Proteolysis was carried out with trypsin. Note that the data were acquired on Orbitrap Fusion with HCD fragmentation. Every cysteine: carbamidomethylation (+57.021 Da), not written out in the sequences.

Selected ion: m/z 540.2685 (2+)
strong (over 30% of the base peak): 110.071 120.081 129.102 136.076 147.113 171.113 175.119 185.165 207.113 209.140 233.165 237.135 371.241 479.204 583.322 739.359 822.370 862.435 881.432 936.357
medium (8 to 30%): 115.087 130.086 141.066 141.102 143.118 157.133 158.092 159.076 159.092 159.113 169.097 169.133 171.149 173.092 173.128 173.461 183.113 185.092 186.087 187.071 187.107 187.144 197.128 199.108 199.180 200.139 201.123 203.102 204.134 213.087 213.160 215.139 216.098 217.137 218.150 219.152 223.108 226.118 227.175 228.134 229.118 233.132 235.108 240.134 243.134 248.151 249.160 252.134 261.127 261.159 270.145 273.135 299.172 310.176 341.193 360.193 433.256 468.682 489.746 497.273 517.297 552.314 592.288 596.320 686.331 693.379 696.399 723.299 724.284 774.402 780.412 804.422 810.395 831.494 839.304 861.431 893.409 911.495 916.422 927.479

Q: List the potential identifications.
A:
1. TPAAFLGSCR (99%)

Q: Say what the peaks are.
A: [(120.081, "immonium F"), (158.092, "y1-NH3"), (171.113, "a2"), (175.119, "y1"), (199.108, "b2"), (240.134, "internal PAA"), (252.134, "b3-H2O"), (270.145, "b3"), (479.204, "y4"), (489.746, "y9++"), (583.322, "b6-H2O"), (592.288, "y5"), (739.359, "y6"), (810.395, "y7"), (881.432, "y8")]

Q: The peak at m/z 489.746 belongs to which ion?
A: m/z 489.746 is y9++: the last 9 residues (PAAFLGSCR), charge 2+.